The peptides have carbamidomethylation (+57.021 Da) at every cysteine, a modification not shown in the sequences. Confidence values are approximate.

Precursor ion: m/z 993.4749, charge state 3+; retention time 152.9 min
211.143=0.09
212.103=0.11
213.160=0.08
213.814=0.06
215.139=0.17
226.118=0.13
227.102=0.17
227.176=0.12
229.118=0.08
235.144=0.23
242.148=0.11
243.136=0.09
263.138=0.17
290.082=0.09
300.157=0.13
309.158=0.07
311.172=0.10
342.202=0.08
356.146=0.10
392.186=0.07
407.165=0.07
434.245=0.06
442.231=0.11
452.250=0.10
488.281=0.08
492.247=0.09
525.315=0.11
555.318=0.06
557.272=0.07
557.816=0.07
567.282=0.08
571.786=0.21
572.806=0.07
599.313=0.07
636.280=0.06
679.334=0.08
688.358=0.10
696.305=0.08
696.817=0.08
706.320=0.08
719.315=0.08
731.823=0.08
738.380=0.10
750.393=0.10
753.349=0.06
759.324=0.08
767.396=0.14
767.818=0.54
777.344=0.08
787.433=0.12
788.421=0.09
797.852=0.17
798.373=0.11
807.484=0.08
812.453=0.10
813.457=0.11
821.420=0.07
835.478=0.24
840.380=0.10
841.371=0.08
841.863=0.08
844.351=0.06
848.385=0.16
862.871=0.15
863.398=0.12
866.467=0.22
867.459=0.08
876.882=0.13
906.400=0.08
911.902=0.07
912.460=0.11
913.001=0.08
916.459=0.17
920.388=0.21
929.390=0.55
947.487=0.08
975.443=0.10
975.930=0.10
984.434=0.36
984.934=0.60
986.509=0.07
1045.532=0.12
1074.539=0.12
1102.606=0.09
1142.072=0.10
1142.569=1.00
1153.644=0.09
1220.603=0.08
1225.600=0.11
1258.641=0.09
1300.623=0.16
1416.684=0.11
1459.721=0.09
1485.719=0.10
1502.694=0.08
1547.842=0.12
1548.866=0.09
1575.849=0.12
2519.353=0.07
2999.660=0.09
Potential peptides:
#1 AGYDLDAAAILLCESDGTPEEVAEEIAR - 90%
Monoisotopic mass: 2977.3863 Da | Precursor mass error: +5.6 ppm | Backbone bonds with an ion: 11 of 27 | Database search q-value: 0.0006 | Protein: Glycolate oxidase subunit, FAD-linked (glcD, Q1LJ77) | Protein positions: 282-309 | Organism: Cupriavidus metallidurans | Order not shown by the fragments: A1-A8, L12-E14, S15-D16, G17-T18, A23-E24, E25-R28
Ions assigned: 300.157 y5-H2O 2+; 356.146 internal PEE; 488.281 y4; 571.786 y10 2+; 599.313 y5-H2O; 688.358 y6; 759.324 b8-H2O; 777.344 b8; 787.433 y7; 848.385 b9; 916.459 y8; 1045.532 y9; 1074.539 b11; 1142.569 y10; 1225.600 y11-H2O; 1300.623 y12; 1416.684 y26-H2O 2+; 1502.694 y14

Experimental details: The sample was sourced from Cupriavidus metallidurans CH34. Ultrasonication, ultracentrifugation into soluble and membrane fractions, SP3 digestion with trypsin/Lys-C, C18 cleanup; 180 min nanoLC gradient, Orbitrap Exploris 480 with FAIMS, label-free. Recorded for this sample: medium: Tris-buffered mineral salt medium with sodium gluconate. Protein digestion was performed with trypsin. Peptides were fragmented with HCD and the spectra were recorded on Orbitrap Exploris 480.